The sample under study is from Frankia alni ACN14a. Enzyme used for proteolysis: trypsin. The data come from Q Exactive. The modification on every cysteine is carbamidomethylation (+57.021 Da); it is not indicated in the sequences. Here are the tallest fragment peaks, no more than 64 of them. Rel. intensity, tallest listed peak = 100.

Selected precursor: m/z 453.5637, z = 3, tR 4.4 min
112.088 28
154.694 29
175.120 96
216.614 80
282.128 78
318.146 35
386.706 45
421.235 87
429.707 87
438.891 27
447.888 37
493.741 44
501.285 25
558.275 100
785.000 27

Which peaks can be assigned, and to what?
112.088 (immonium R-17), 175.120 (y1), 386.706 (y6^2), 429.707 (b7^2), 447.888 (prec-17^3), 493.741 (b8^2), 501.285 (y4), 558.275 (y9^2)

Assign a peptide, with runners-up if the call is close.
SREVDRDQPTR [almost certain, 99%]

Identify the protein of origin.
Ribosomal RNA small subunit methyltransferase G (rsmG, Q0RAP0), residues 246 to 256.

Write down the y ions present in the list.
y1, y4, y6 and y9.

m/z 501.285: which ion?
m/z 501.285 corresponds to y4, i.e. the last 4 residues (QPTR), charge 1+.